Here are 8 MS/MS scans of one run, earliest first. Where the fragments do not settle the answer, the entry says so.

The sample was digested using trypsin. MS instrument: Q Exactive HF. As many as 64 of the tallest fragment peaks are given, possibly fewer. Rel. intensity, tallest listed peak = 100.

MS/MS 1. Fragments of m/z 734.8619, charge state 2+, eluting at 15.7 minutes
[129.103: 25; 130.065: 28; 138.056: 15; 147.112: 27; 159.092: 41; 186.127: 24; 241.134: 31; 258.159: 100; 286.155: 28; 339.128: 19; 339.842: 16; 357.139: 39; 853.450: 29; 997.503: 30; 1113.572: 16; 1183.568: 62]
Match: WVADGSPTHSNAVK (90%)
Error: -0.9 ppm
Neutral mass: 1467.709 Da
Assignments: 258.16 = a2, 1183.57 = y12, 159.09 = Imm-W, 357.14 = internal DGSP, 997.50 = y10, 853.45 = y8, 286.16 = b2, 147.11 = y1, 129.10 = y1-18

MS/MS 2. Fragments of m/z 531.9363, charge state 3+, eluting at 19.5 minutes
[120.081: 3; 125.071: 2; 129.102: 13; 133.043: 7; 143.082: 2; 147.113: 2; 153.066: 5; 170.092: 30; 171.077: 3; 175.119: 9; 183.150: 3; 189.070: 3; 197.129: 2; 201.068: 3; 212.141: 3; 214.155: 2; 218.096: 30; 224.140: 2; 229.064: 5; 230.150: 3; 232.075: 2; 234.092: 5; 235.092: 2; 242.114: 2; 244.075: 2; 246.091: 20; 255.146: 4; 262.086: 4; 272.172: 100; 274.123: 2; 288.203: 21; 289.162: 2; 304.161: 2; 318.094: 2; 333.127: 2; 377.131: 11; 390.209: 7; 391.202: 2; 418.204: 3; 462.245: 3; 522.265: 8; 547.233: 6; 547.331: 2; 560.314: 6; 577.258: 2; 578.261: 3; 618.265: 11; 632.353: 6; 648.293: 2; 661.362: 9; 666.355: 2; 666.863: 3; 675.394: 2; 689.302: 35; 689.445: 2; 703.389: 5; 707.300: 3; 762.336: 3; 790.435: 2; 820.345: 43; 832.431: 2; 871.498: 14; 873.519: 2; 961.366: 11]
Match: C[Carbamidomethyl]TAC[Carbamidomethyl]TKPITGIGGTR selected as M+1 (90%)
Neutral mass: 1592.787 Da (M+1 peak)
Assignments: 871.50 = y9, 175.12 = y1, 661.36 = y7, 133.04 = a1, 390.21 = y4, 560.31 = y6, 234.09 = a2, 262.09 = b2, 666.86 = y13^2 iso1, 244.08 = b2-18, 666.36 = y13^2

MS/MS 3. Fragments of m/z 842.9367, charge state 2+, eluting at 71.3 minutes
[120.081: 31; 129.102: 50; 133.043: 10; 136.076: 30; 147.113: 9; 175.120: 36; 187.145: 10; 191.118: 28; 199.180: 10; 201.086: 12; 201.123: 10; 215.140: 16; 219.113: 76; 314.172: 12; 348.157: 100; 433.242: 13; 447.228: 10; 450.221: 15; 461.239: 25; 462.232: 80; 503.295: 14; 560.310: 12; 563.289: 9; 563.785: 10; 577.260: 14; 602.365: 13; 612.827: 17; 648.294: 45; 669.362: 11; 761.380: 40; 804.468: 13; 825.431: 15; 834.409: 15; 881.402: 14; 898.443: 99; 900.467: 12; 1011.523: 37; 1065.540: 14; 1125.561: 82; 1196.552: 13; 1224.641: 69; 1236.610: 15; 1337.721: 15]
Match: FAEIVNLHLADGSE[Methyl]R (85%)
Error: +0.5 ppm
Neutral mass: 1683.859 Da
Assignments: 348.16 = b3, 898.44 = y8, 1125.56 = y10, 462.23 = y4, 219.11 = b2, 1224.64 = y11, 648.29 = y6, 761.38 = y7, 1011.52 = y9, 175.12 = y1, 120.08 = Imm-F, 191.12 = a2, 461.24 = b4, 612.83 = y11^2, 1337.72 = y12, 881.40 = y8-17, 577.26 = y5, 433.24 = a4, 314.17 = internal AEI, 201.09 = internal AE, 560.31 = b5, 669.36 = y12^2, 563.29 = y10^2

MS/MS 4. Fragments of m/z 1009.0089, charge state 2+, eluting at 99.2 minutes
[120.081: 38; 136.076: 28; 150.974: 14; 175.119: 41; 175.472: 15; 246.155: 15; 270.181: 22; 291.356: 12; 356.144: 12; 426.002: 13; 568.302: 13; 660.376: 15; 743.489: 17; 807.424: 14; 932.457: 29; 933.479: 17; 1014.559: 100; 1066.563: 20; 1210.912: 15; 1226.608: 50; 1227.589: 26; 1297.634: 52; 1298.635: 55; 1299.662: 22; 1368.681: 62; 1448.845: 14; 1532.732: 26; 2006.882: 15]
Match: VGLTNYAAC[Carbamidomethyl]YC[Carbamidomethyl]TGLLLAR selected as M+1 (90%)
Neutral mass: 2016.003 Da (M+1 peak)
Assignments: 1368.68 = y12, 1298.64 = y11 iso1, 1297.63 = y11, 1226.61 = y10, 175.12 = y1, 136.08 = Imm-Y, 270.18 = b3, 1066.56 = y9, 743.49 = y7, 246.16 = y2

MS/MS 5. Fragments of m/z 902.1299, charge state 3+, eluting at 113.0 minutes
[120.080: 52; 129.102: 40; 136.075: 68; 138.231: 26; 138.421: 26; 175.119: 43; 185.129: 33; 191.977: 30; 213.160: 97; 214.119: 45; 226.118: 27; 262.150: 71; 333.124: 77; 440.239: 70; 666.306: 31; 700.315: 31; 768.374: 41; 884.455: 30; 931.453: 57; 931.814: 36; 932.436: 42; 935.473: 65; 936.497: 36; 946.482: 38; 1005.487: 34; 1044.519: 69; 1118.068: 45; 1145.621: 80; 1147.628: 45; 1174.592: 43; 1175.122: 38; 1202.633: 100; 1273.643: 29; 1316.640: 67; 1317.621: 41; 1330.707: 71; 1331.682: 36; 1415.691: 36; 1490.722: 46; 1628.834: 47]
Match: M[Oxidation]GQLGFGVAVVGGVVNSALYNVDAGHR selected as M+1 (90%)
Neutral mass: 2703.368 Da (M+1 peak)
Assignments: 333.12 = b3, 440.24 = y4, 1044.52 = y9, 136.08 = Imm-Y, 1316.64 = y12, 931.45 = y8, 120.08 = Imm-F, 1628.83 = y16, 214.12 = internal VGG, 175.12 = y1, 768.37 = y7, 1415.69 = y13

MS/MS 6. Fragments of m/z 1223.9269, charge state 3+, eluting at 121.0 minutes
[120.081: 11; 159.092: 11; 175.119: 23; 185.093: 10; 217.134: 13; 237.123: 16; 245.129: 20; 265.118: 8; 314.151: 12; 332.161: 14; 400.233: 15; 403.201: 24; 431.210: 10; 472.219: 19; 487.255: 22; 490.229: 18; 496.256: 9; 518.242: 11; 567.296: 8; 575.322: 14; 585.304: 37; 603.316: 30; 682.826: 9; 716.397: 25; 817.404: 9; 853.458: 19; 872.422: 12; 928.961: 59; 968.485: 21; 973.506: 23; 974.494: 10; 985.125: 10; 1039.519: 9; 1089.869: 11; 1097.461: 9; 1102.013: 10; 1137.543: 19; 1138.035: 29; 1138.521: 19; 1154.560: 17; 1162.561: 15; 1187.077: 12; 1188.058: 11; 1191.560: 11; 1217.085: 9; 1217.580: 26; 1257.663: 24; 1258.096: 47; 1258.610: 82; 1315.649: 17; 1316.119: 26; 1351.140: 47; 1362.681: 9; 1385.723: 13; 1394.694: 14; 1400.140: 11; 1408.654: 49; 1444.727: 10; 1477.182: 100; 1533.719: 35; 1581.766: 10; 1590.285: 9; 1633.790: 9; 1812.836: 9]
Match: TYPFWSVGAQVVTLNMQTDDKPMFYNEALFR selected as M+1 (45%)
Neutral mass: 3668.759 Da (M+1 peak)
Assignments: 1258.10 = y21-17^2, 1217.58 = precursor-18^3, 175.12 = y1, 1137.54 = b10, 237.12 = a2, 1394.69 = y24^2, 1191.56 = b21^2, 159.09 = Imm-W, 120.08 = Imm-F, 1217.09 = y20^2, 265.12 = b2

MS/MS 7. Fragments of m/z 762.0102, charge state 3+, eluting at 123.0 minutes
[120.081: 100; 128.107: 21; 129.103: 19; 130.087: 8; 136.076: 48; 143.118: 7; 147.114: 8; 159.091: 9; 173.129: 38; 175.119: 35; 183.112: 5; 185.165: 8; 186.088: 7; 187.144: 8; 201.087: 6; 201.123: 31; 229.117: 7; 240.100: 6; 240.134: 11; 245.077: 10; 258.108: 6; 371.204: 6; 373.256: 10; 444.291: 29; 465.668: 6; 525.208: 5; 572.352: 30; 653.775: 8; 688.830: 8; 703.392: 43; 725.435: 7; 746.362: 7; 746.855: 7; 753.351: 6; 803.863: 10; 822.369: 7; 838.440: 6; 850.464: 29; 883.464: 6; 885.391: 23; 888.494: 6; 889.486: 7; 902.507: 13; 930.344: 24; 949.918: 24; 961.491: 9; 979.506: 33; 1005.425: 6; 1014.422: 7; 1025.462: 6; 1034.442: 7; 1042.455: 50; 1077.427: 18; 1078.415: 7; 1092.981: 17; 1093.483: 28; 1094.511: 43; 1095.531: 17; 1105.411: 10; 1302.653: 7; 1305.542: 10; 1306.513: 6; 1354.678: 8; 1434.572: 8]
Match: VTGQEYDDFIDEFMQAVVR with a sodium ion in place of a proton (+21.982 Da); the site is not settled (90%)
Neutral mass: 2283.009 Da
Assignments: 120.08 = Imm-F, 1042.46 = y17^2, 136.08 = Imm-Y, 703.39 = y6, 1094.51 = y9, 173.13 = a2, 175.12 = y1, 979.51 = y8, 201.12 = b2, 572.35 = y5, 850.46 = y7, 444.29 = y4, 1093.48 = y18^2 iso1, 949.92 = y15^2, 930.34 = b8, 885.39 = y14^2, 1077.43 = b9, 1092.98 = y18^2, 240.13 = b3-18, 1305.54 = b11, 245.08 = internal DE, 373.26 = y3, 803.86 = y13^2, 961.49 = y8-18, 1354.68 = y11, 1434.57 = b12, 746.36 = y12^2, 229.12 = internal ID, 186.09 = internal GQ, 258.11 = internal QE, 1005.43 = y16-17^2, 240.10 = internal QE-18, 183.11 = b2-18

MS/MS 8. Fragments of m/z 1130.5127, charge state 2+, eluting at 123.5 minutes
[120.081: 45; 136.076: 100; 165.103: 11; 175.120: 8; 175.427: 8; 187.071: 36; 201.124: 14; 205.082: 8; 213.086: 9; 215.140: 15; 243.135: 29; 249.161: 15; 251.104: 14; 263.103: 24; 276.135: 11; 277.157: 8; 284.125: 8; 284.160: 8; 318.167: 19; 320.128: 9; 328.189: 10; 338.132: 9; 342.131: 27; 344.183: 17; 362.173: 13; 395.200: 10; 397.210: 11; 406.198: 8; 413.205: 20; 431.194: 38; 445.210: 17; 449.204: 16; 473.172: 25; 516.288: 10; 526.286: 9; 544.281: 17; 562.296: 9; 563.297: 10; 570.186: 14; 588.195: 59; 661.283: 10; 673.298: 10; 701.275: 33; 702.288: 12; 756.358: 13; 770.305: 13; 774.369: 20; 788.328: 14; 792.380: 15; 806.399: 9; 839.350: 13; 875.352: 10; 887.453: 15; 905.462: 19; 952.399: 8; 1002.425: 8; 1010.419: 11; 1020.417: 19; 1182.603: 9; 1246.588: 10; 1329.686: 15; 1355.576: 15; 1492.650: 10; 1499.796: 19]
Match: FDVSITELPDEMDLSSYIEG (99%)
Error: -1.4 ppm
Neutral mass: 2259.011 Da
Assignments: 136.08 = Imm-Y, 588.20 = internal PDEMD, 120.08 = Imm-F, 431.19 = b4-18, 187.07 = y2-18, 342.13 = internal PDE, 473.17 = internal PDEM, 263.10 = b2, 774.37 = b7-18, 905.46 = b8, 318.17 = y3, 344.18 = internal ITE, 544.28 = b5-18, 449.20 = b4, 1355.58 = y12, 887.45 = b8-18, 792.38 = b7, 362.17 = b3, 1246.59 = b11, 1492.65 = b13, 205.08 = y2, 406.20 = internal YIE